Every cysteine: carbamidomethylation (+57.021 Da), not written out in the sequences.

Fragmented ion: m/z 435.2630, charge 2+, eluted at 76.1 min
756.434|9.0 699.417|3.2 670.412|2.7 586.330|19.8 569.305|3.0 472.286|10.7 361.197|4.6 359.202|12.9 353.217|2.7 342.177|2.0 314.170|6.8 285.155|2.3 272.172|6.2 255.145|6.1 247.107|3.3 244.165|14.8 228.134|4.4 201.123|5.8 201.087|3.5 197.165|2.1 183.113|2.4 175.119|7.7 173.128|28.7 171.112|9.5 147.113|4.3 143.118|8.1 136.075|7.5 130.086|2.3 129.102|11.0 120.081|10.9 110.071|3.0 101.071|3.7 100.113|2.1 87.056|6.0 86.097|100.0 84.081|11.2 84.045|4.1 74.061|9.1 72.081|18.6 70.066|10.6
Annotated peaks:
imm P: 70.066
imm L/I: 86.097
imm N: 87.056
a2: 143.118
b2: 171.112
internal LS-CO: 173.128
y1: 175.119
internal LS-H2O: 183.113
internal LS: 201.123
y4-NH3++: 228.134
y2-NH3: 255.145
y2: 272.172
y5-NH3++: 285.155
y3-NH3: 342.177
y3: 359.202
y4: 472.286
y5-NH3: 569.305
y5: 586.330
y6: 699.417
y7: 756.434
Leading candidate: LGLNLSPR
Estimated confidence: almost certain
Other contenders: none close
Calculated mass: 868.5131 Da
Bond coverage: 7 of 7
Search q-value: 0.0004
Stretches of unproven order: none

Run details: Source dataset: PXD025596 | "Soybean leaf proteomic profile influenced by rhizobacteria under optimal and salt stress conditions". The sample was taken from Glycine max. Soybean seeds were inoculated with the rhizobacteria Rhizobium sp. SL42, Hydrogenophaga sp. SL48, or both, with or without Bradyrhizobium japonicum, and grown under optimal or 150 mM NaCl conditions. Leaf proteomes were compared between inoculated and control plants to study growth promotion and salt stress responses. The sample: material: leaf; setting: growth chamber, vermiculite; time: 28 days after planting. The peptides result from digestion with trypsin. The spectra were recorded on Q Exactive HF.